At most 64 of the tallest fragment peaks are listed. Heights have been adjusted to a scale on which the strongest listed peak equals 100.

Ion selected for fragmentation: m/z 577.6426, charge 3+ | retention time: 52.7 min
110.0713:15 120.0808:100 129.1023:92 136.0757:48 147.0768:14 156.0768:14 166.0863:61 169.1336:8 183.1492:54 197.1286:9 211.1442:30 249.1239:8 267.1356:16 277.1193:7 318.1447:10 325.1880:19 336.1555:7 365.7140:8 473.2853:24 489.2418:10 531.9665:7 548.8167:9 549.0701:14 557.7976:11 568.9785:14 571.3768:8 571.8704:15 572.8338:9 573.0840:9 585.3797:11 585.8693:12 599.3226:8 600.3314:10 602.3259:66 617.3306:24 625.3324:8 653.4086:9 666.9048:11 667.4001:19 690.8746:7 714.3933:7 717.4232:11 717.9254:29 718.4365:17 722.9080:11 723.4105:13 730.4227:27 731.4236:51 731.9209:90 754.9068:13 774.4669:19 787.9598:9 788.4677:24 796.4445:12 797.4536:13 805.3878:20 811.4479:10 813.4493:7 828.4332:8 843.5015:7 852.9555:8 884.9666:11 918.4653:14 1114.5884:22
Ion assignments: imm(H) at 110.0713, imm(Y) at 136.0757, y1 at 156.0768, a2 at 183.1492, b2 at 211.1442, internal-ATY-H2O at 318.1447, internal-ATY at 336.1555, y10++ at 557.7976, b6-H2O at 599.3226, b6 at 617.3306, y7 at 805.3878, b8 at 813.4493, y8 at 918.4653, y10 at 1114.5884
Best match: PLATYAPVISAEKAYH
Reliability: 0.90
Precursor mass error: +1.2 ppm | Share of listed intensity explained: 22% | Bond coverage: 5 of 15 | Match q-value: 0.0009

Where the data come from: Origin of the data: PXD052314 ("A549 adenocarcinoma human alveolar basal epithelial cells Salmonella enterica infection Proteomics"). Species in the dataset: Escherichia coli and Homo sapiens. Sample conditions: strain: A549; material: cells. Protease treatment was omitted before the peptides were measured. Instrument: Orbitrap Exploris 480 (fragmentation by HCD).